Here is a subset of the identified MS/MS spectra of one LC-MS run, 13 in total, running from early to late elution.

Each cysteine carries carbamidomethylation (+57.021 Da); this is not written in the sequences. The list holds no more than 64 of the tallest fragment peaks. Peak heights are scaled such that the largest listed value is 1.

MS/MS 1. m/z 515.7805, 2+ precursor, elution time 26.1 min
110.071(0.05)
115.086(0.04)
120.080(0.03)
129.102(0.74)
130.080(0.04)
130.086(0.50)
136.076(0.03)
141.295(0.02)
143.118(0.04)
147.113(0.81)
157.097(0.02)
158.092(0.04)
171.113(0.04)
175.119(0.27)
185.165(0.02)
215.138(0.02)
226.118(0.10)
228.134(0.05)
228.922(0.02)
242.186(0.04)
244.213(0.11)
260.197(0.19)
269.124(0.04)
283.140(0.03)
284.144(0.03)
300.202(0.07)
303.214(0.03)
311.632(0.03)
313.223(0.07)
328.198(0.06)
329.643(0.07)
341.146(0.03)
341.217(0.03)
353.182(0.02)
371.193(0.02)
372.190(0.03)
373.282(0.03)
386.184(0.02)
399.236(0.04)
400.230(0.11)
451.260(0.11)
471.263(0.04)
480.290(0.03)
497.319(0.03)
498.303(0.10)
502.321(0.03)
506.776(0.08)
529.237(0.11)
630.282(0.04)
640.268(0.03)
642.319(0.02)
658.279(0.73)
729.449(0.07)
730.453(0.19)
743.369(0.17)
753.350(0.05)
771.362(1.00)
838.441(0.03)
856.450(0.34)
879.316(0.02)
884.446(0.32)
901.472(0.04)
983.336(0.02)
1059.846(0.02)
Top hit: ERNEELIK (99%)
PTMs: none
Theoretical neutral mass: 1029.5455 Da
Precursor error: +0.9 ppm
Matched intensity: 71%
Bond coverage: 5 of 7
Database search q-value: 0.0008
Interpreted peaks: y1 = 147.11; y2 = 260.20; y3 = 373.28; y4 = 502.32; y7 2+ = 451.26; b4 = 529.24; b5 = 658.28; b5 2+ = 329.64; b6 = 771.36; b6 2+ = 386.18; b7 = 884.45; y1-H2O = 129.10; y1-NH3 = 130.09; y2-H2O = 242.19; b2-NH3 = 269.12; b5-H2O = 640.27; b6-H2O = 753.35; a5 = 630.28; a6 = 743.37; a7 = 856.45; parent-H2O 2+ = 506.78

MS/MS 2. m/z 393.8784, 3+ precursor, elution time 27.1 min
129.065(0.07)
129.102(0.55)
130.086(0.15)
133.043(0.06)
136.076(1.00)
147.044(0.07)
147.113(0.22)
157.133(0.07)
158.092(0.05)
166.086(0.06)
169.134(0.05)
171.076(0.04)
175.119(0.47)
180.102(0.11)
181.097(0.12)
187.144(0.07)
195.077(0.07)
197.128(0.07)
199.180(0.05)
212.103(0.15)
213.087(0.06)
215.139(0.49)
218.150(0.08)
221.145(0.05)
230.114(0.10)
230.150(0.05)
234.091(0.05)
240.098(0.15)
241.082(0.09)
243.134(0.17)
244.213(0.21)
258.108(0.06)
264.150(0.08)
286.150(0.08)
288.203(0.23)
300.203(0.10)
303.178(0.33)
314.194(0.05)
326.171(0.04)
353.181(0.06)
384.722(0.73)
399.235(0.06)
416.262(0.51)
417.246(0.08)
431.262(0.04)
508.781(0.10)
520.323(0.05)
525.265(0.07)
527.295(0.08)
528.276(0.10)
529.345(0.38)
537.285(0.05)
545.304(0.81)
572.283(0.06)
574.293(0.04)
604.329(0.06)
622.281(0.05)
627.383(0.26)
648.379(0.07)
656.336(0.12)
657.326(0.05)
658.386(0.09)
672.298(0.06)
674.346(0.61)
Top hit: YCTKPVNVAK (99%)
PTMs: only the fixed ones
Theoretical neutral mass: 1178.6118 Da
Precursor error: +1.3 ppm
Matched intensity: 24%
Bond coverage: 5 of 9
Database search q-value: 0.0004
Interpreted peaks: y1 = 147.11; y2 = 218.15; y4 = 431.26; y6 = 627.38; y6 2+ = 314.19; y9 2+ = 508.78; y1-H2O = 129.10; y1-NH3 = 130.09; imm C(cam) = 133.04; imm Y = 136.08

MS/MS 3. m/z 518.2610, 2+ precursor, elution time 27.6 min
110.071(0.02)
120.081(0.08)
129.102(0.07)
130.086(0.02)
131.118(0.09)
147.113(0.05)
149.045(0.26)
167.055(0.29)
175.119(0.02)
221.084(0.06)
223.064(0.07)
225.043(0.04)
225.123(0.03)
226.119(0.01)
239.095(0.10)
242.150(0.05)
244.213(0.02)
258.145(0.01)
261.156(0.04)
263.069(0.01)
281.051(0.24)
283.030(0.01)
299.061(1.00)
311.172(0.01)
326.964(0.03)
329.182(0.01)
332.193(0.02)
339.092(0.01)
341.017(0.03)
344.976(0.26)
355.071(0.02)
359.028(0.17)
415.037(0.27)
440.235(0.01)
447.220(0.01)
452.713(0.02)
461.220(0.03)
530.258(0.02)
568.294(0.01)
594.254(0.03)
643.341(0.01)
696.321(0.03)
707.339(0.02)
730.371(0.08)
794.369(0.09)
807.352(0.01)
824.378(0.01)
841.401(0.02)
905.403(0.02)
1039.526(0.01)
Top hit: LQSIM[+15.9949]DANK (90%)
PTMs: oxidation on M5
Theoretical neutral mass: 1034.5066 Da
Precursor error: +0.8 ppm
Matched intensity: 16%
Bond coverage: 7 of 8
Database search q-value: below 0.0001
Interpreted peaks: y1 = 147.11; y2 = 261.16; y3 = 332.19; y4 = 447.22; y5 = 594.25; y6 = 707.34; y7 = 794.37; b2 = 242.15; b3 = 329.18; y1-H2O = 129.10; y1-NH3 = 130.09; y5-CH4SO = 530.26; y6-CH4SO = 643.34; y7-CH4SO = 730.37; y8-NH3 = 905.40; y8-H2O 2+ = 452.71; b2-NH3 = 225.12; b3-H2O = 311.17

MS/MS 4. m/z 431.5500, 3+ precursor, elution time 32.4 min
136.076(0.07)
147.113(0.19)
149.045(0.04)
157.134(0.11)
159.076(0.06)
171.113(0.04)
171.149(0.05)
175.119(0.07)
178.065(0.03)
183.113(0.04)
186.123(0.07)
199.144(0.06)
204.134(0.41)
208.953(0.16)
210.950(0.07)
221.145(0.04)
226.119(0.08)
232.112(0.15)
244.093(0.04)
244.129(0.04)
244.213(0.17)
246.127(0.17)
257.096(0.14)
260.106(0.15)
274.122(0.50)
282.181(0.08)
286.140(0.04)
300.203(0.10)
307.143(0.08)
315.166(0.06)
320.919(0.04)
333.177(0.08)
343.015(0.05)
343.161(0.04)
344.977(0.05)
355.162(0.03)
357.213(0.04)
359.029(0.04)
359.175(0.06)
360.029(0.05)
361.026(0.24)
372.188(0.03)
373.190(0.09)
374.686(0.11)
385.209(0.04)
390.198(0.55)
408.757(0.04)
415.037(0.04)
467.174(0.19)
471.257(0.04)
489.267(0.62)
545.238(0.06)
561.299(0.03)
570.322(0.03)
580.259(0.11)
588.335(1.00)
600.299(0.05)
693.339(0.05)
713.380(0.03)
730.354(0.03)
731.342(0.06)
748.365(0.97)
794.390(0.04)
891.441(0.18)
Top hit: ASDKPTLICCK (90%)
PTMs: only the fixed ones
Theoretical neutral mass: 1291.6264 Da
Precursor error: +1.3 ppm
Matched intensity: 12%
Bond coverage: 8 of 10
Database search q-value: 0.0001
Interpreted peaks: y1 = 147.11; y2 = 307.14; y3 = 467.17; y4 = 580.26; y5 = 693.34; y6 = 794.39; y7 = 891.44; b2 = 159.08; b6 = 600.30; b7 = 713.38
Probable co-eluting peptide: ICVVGEGK [z=2] - y2 = 204.13; b2 = 274.12; y3 = 333.18; b3 = 373.19; y4 = 390.20; y5 = 489.27; y6 = 588.34; y7 = 748.37

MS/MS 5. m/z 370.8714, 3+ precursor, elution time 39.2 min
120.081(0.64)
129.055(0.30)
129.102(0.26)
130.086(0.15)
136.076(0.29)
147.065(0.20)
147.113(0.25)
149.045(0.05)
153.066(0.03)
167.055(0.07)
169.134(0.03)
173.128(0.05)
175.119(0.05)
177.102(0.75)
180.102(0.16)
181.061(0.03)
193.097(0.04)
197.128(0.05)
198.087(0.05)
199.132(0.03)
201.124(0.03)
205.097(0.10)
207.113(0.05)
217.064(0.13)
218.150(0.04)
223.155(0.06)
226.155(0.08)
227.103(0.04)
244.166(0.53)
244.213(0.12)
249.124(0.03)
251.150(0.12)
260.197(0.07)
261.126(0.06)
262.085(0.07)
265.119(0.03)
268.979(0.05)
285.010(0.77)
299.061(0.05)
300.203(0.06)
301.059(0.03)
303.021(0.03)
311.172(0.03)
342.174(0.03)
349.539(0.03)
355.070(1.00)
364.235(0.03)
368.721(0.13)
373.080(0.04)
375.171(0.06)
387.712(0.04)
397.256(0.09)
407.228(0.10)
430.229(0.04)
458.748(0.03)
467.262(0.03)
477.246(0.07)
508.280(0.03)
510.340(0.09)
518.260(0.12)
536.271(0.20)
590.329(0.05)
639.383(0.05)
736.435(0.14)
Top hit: IM[+15.9949]NPEIHIK (90%)
PTMs: oxidation on M2
Theoretical neutral mass: 1109.5903 Da
Precursor error: +1.8 ppm
Matched intensity: 18%
Bond coverage: 7 of 8
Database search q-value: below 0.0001
Interpreted peaks: y1 = 147.11; y2 = 260.20; y3 = 397.26; y3 2+ = 199.13; y4 = 510.34; y5 = 639.38; y6 = 736.44; y6 2+ = 368.72; b2 = 261.13; b3 = 375.17; y1-H2O = 129.10; y1-NH3 = 130.09; b2-CH4SO = 197.13; b3-CH4SO = 311.17; parent-CH4SO 3+ = 349.54

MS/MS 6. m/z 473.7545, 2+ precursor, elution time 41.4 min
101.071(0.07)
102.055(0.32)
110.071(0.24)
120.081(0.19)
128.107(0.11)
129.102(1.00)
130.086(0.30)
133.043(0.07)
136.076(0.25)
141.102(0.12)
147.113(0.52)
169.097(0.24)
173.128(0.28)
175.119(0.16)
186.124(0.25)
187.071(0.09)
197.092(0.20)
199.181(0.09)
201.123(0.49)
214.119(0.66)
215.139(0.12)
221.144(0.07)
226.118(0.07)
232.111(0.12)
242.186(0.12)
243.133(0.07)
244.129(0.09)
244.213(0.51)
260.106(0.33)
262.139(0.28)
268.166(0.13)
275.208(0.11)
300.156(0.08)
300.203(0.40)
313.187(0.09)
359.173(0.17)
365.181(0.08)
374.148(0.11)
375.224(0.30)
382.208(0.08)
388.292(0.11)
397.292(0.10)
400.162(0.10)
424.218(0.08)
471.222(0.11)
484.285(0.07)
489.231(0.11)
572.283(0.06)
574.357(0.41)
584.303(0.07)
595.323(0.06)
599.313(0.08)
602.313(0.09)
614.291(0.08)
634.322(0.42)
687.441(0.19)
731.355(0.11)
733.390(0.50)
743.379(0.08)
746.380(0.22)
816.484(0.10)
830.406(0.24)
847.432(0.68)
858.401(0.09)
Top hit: VNVCVIDK (99%)
PTMs: only the fixed ones
Theoretical neutral mass: 945.4954 Da
Precursor error: -1.0 ppm
Matched intensity: 46%
Bond coverage: 6 of 7
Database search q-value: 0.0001
Interpreted peaks: y1 = 147.11; y2 = 262.14; y3 = 375.22; y5 = 634.32; y6 = 733.39; y7 = 847.43; y7 2+ = 424.22; b2 = 214.12; b3 = 313.19; b5 = 572.28; y1-H2O = 129.10; y1-NH3 = 130.09; y2-H2O = 244.13; y7-NH3 = 830.41; b2-NH3 = 197.09; a2 = 186.12; internal-VCV = 359.17; internal-NVC = 374.15; imm C(cam) = 133.04

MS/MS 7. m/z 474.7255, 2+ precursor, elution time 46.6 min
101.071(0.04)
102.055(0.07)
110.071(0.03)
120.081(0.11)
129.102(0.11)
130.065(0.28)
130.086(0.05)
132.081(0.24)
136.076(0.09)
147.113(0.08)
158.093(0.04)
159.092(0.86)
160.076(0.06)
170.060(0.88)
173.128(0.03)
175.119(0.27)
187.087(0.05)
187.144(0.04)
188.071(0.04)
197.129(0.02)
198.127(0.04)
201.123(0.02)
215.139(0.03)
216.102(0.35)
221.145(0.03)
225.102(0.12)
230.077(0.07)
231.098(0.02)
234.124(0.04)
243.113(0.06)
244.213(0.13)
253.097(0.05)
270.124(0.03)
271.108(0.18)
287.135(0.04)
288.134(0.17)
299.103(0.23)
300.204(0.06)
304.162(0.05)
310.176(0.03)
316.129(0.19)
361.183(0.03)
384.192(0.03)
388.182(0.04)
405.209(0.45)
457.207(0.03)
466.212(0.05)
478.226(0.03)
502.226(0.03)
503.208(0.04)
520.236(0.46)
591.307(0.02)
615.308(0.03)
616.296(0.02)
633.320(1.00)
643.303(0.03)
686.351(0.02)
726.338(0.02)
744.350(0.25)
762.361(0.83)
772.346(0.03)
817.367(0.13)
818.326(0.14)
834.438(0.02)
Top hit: WEIDTER (99%)
PTMs: none
Theoretical neutral mass: 947.4349 Da
Precursor error: +1.7 ppm
Matched intensity: 54%
Bond coverage: 6 of 6
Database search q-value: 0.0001
Interpreted peaks: y1 = 175.12; y2 = 304.16; y3 = 405.21; y4 = 520.24; y5 = 633.32; y6 = 762.36; b2 = 316.13; y1-NH3 = 158.09; y2-NH3 = 287.14; y3-NH3 = 388.18; y4-H2O = 502.23; y4-NH3 = 503.21; y5-H2O = 615.31; y5-NH3 = 616.30; y6-H2O = 744.35; a2 = 288.13; parent-NH3 2+ = 466.21; internal-TE = 231.10; imm E = 102.06; imm W = 159.09

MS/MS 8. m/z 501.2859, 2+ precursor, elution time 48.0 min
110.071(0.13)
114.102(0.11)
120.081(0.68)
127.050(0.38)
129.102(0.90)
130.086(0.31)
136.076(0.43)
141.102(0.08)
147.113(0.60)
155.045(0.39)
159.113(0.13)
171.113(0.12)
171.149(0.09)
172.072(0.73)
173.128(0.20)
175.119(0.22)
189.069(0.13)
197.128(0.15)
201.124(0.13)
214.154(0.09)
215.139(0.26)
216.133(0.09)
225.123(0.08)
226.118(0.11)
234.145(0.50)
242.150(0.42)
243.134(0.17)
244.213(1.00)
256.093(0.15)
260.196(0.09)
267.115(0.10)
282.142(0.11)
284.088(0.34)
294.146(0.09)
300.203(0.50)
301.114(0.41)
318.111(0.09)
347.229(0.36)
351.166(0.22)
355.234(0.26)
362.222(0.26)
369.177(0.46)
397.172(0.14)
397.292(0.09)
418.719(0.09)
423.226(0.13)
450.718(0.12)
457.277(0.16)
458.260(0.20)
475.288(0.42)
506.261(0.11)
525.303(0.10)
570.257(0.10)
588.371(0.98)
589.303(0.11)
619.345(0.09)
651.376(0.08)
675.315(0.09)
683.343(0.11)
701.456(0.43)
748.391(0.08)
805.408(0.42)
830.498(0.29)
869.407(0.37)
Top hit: GNELIQISK (99%)
PTMs: none
Theoretical neutral mass: 1000.5553 Da
Precursor error: +1.9 ppm
Matched intensity: 45%
Bond coverage: 7 of 8
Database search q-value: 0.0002
Interpreted peaks: y1 = 147.11; y2 = 234.15; y3 = 347.23; y4 = 475.29; y5 = 588.37; y6 = 701.46; y7 = 830.50; b2 = 172.07; b3 = 301.11; y1-H2O = 129.10; y1-NH3 = 130.09; y2-H2O = 216.13; y4-H2O = 457.28; y4-NH3 = 458.26; b2-NH3 = 155.05; b3-NH3 = 284.09; b4-NH3 = 397.17; internal-LIQ = 355.23
Probable co-eluting peptide: MGEIM[+15.9949]FEK [z=2] - b2 = 189.07; b3 = 318.11; y3 = 423.23; y4 = 570.26; y5 = 683.34; y7 = 869.41

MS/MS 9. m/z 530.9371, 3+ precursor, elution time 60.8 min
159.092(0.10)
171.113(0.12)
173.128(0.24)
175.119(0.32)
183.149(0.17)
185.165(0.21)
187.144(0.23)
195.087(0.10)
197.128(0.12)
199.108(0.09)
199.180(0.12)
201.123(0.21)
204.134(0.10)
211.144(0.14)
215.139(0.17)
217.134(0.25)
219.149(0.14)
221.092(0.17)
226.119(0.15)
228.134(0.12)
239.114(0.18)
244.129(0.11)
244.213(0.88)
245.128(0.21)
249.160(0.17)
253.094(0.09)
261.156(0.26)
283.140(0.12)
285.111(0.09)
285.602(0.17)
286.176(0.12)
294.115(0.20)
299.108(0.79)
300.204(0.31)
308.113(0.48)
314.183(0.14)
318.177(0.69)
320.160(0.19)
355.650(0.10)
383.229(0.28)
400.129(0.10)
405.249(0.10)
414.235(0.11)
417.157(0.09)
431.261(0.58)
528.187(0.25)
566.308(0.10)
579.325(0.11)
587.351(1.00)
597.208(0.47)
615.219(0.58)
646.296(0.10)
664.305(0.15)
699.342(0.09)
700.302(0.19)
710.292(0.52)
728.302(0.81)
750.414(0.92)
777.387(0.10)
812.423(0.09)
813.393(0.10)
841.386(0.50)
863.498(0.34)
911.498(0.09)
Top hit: HDM[+15.9949]QSLLYGVIGNK (99%)
PTMs: oxidation on M3
Theoretical neutral mass: 1589.7872 Da
Precursor error: +1.4 ppm
Matched intensity: 61%
Bond coverage: 10 of 13
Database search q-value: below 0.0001
Interpreted peaks: y2 = 261.16; y3 = 318.18; y4 = 431.26; y6 = 587.35; y7 = 750.41; y8 = 863.50; b2 = 253.09; b3 = 400.13; b4 = 528.19; b5 = 615.22; b5 2+ = 308.11; b6 = 728.30; b7 = 841.39; y2-NH3 = 244.13; y4-NH3 = 414.24; b5-H2O = 597.21; b5-H2O 2+ = 299.11; b6-CH4SO = 664.31; b6-H2O = 710.29; b6-H2O 2+ = 355.65; b7-CH4SO = 777.39; a7 = 813.39; internal-IG = 171.11; internal-SL-CO = 173.13; internal-SL = 201.12; internal-YG = 221.09; internal-YGV = 320.16

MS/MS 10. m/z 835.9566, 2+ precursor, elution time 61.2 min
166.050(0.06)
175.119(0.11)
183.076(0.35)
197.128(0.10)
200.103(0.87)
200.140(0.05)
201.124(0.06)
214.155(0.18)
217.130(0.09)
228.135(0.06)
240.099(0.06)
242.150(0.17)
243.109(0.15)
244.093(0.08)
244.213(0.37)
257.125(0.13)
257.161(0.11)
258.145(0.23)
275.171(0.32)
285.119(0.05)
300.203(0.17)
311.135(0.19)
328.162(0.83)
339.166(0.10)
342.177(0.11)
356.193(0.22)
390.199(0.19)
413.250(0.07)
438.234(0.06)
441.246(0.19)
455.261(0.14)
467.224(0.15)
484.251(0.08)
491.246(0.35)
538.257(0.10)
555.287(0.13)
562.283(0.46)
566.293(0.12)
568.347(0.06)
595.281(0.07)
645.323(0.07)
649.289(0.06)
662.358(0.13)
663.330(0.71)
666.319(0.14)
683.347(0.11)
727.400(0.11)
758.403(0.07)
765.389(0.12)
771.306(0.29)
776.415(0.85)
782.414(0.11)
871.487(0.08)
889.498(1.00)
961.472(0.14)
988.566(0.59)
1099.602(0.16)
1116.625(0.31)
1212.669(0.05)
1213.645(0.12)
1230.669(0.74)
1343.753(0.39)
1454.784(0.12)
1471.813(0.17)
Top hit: AQQLNQVILTATDQK (99%)
PTMs: none
Theoretical neutral mass: 1669.8999 Da
Precursor error: -0.7 ppm
Matched intensity: 84%
Bond coverage: 12 of 14
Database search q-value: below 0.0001
Interpreted peaks: y2 = 275.17; y3 = 390.20; y4 = 491.25; y5 = 562.28; y6 = 663.33; y7 = 776.42; y8 = 889.50; y9 = 988.57; y10 = 1116.63; y11 = 1230.67; y12 = 1343.75; y13 = 1471.81; b2 = 200.10; b3 = 328.16; b4 = 441.25; b5 = 555.29; b6 = 683.35; b7 = 782.41; y2-H2O = 257.16; y2-NH3 = 258.15; y6-H2O = 645.32; y7-H2O = 758.40; y8-H2O = 871.49; y10-NH3 = 1099.60; y11-H2O = 1212.67; y11-NH3 = 1213.65; y13-NH3 = 1454.78; y13-H2O 2+ = 727.40; b2-NH3 = 183.08; b3-NH3 = 311.14; b5-NH3 = 538.26; b6-NH3 = 666.32; b7-NH3 = 765.39; a4 = 413.25; internal-LN-CO = 200.14; internal-QL-CO = 214.16; internal-LN = 228.14; internal-QL = 242.15; internal-NQ = 243.11; internal-DQ = 244.09; internal-QQ = 257.13; internal-NQV = 342.18; internal-QLN = 356.19; internal-LNQV = 455.26; internal-QQLN = 484.25

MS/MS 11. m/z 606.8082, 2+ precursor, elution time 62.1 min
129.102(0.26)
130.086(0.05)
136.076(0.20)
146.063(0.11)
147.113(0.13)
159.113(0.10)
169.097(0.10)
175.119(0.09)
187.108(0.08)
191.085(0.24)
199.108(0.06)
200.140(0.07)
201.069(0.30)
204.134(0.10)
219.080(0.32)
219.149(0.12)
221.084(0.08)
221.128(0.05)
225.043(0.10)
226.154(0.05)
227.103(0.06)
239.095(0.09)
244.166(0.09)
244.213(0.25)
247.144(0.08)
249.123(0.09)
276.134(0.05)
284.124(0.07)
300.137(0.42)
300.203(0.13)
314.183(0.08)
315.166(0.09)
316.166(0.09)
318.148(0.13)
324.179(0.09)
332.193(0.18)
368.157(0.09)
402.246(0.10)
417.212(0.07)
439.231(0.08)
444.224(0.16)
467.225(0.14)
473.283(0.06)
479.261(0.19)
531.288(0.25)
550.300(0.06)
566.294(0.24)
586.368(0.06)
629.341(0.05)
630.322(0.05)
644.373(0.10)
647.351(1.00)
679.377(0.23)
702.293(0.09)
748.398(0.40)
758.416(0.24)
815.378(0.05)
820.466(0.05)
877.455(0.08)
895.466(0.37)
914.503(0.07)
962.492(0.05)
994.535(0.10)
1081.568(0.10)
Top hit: MSVFTPAFQGK (99%)
PTMs: none
Theoretical neutral mass: 1211.6009 Da
Precursor error: +0.8 ppm
Matched intensity: 63%
Bond coverage: 10 of 10
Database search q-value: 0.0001
Interpreted peaks: y1 = 147.11; y2 = 204.13; y3 = 332.19; y4 = 479.26; y5 = 550.30; y6 = 647.35; y6 2+ = 324.18; y7 = 748.40; y8 = 895.47; y9 = 994.54; y10 = 1081.57; b2 = 219.08; b3 = 318.15; y1-H2O = 129.10; y1-NH3 = 130.09; y2-NH3 = 187.11; y3-H2O = 314.18; y3-NH3 = 315.17; y6-NH3 = 630.32; y8-H2O = 877.46; y8-H2O 2+ = 439.23; b2-H2O = 201.07; b3-H2O = 300.14; a2 = 191.09; internal-PA = 169.10; internal-TP = 199.11; internal-VF-CO = 219.15; internal-FT-CO = 221.13; internal-VF = 247.14; internal-FT = 249.12; internal-FQ = 276.13; internal-PAF = 316.17; internal-FTPA = 417.21; internal-PAFQ = 444.22
Probable co-eluting peptide: TEHVVIPEGVNIEINR [z=3] - y1 = 175.12; b3 = 368.16; y3 = 402.25; b4 = 467.23; y4 = 531.29; b5 = 566.29; y5 = 644.37; b6 = 679.38; y6 = 758.42; y8 = 914.50; b9 = 962.49

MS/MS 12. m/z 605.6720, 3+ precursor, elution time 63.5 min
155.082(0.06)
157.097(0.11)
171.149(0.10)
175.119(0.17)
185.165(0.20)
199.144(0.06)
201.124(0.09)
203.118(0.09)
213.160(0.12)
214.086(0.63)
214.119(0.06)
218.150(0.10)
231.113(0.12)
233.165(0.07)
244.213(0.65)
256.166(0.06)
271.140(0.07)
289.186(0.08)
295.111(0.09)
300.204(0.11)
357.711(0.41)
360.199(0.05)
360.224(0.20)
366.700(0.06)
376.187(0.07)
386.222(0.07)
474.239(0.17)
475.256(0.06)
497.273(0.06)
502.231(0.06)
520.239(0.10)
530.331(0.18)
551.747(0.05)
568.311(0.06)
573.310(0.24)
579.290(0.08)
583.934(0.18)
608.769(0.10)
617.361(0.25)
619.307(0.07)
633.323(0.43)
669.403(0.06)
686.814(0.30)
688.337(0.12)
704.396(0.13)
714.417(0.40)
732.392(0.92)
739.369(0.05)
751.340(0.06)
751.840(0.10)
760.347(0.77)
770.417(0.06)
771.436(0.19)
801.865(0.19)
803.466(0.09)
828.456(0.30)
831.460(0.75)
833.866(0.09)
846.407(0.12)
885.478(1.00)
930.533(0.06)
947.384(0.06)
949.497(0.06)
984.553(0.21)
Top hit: KEFDIVVVGGGPSGLAAAK (99%)
PTMs: none
Theoretical neutral mass: 1813.9938 Da
Precursor error: +0.2 ppm
Matched intensity: 59%
Bond coverage: 13 of 18
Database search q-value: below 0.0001
Interpreted peaks: y2 = 218.15; y3 = 289.19; y4 = 360.22; y6 = 530.33; y7 = 617.36; y8 = 714.42; y8 2+ = 357.71; y9 = 771.44; y9 2+ = 386.22; y10 = 828.46; y11 = 885.48; y12 = 984.55; b4 = 520.24; b5 = 633.32; b6 = 732.39; b6 2+ = 366.70; b7 = 831.46; b8 = 930.53; y2-NH3 = 201.12; b4-H2O = 502.23; a6 = 704.40; a7 = 803.47; internal-GP = 155.08; internal-VG = 157.10; internal-VV-CO = 171.15; internal-IV-CO = 185.17; internal-VV = 199.14; internal-IV = 213.16; internal-VGG = 214.12; internal-VVG = 256.17; internal-VGGG = 271.14; internal-FDI = 376.19; internal-FDIV = 475.26; internal-PSGLAA = 497.27

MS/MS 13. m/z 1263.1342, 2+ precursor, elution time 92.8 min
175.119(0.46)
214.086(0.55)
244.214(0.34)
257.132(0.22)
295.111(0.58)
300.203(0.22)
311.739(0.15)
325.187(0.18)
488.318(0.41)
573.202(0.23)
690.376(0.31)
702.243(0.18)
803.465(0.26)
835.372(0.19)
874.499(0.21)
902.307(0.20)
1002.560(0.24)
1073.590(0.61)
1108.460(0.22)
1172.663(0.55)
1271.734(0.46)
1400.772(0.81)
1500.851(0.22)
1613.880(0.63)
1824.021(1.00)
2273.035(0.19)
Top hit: FM[+15.9949]YDEPINVEVVAQAISDLSLR (99%)
PTMs: oxidation on M2
Theoretical neutral mass: 2524.2519 Da
Precursor error: +0.8 ppm
Matched intensity: 76%
Bond coverage: 14 of 21
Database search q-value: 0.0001
Interpreted peaks: y1 = 175.12; y4 = 488.32; y6 = 690.38; y7 = 803.47; y8 = 874.50; y9 = 1002.56; y10 = 1073.59; y11 = 1172.66; y12 = 1271.73; y13 = 1400.77; y15 = 1613.88; y17 = 1824.02; b2 = 295.11; b4 = 573.20; b5 = 702.24; b9-NH3 = 1108.46; internal-PIN = 325.19

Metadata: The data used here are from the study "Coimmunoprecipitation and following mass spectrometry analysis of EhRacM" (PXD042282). Species sampled: Entamoeba histolytica HM-1:IMSS. DSP crosslinking, anti-HA agarose immunoprecipitation, HA-peptide elution; SP3 cleanup, reduction/alkylation, on-bead trypsin digestion; nanoLC C18 reverse-phase, Orbitrap Fusion Lumos DDA with HCD; Mascot/Scaffold search. The sample: strain: HM-1:IMSS; material: trophozoites; genotype: empty vector (pEhEx-HA mock); treatment: DSP crosslinking; medium: BIS medium; extract: anti-HA co-immunoprecipitation eluate. The proteins underwent trypsin digestion. Instrument used: Orbitrap Fusion Lumos.